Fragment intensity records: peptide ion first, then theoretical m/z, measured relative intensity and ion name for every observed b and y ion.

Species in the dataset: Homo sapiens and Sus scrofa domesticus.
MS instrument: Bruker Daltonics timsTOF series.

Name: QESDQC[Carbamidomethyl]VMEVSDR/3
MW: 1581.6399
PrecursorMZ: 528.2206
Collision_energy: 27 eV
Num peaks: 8
377.178 760 y3
476.246 606 y4
588.226 632 b5
605.289 171 y5
736.329 999 y6
835.398 632 y7
847.325 512 b7
978.366 580 b8

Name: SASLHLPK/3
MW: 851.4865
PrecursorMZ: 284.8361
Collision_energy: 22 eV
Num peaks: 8
244.166 999 y2
246.108 608 b3
247.658 676 y4^2
304.200 563 y5^2
357.250 736 y3
494.309 353 y4
607.393 458 y5
694.425 511 y6

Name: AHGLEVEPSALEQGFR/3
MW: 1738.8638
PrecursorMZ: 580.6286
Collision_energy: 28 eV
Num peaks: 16
379.209 455 y3
502.762 945 y9^2
507.267 241 y4
508.251 553 b5
607.320 731 b6
636.310 687 y5
736.362 999 b7
749.394 669 y6
766.391 277 y14^2
820.431 294 y7
833.415 98 b8
907.463 178 y8
920.447 196 b9
991.484 919 b10
1004.516 518 y9
1104.568 642 b11

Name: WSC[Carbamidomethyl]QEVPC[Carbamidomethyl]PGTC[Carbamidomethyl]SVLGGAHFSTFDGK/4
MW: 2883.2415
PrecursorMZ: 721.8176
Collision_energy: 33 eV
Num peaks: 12
434.149 460 b3
533.751 999 y10^2
618.804 529 y12^2
654.309 699 y6
691.250 579 b5
790.319 649 b6
801.378 539 y7
842.393 649 y16^2
919.431 809 y18^2
1047.972 390 y20^2
1123.517 519 y11
1236.601 90 y12

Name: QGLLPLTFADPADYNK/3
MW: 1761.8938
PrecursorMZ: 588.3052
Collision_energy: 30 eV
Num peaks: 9
299.171 207 b3
412.255 953 b4
539.246 344 y4
610.283 700 y5
622.392 999 b6
707.336 425 y6
822.363 253 y7
870.508 609 b8
893.400 310 y8